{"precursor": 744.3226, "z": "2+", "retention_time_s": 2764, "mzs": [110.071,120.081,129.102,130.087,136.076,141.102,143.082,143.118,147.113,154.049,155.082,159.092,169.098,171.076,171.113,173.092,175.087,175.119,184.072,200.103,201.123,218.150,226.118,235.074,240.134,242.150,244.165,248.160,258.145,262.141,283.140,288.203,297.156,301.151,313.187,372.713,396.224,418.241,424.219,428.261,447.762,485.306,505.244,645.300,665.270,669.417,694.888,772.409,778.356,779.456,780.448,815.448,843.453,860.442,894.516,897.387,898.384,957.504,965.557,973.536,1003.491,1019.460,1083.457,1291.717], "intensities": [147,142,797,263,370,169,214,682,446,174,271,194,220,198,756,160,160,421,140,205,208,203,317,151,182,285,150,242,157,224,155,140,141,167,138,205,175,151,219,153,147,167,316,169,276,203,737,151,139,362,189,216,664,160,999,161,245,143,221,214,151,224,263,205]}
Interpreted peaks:
mz,ion
147.113,y1+
262.141,y2+
505.244,y4+
665.270,y5+
778.356,y6+
1083.457,y9+
171.113,b2+
258.145,b3+
129.102,y1-H2O+
130.087,y1-NH3+
1019.460,y9-CH4SO+
240.134,b3-H2O+
143.118,a2+
159.092,immonium W
Peptide: GLSM[+15.9949]GTM[+15.9949]IC[+57.0215]GWDK (very strong)
Molecular formula: C61H98N16O21S3
Precursor error: +3.5 ppm
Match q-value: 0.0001
Source protein: Proteasome subunit beta (PANT1444_LOCUS4347, A0A7S0E685)
Protein positions: 148-160
Measured neutral mass: 1486.631 Da

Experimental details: The sample was prepared from Phaeocystis antarctica. Peptides were produced with trypsin as the protease. Spectra from Q Exactive.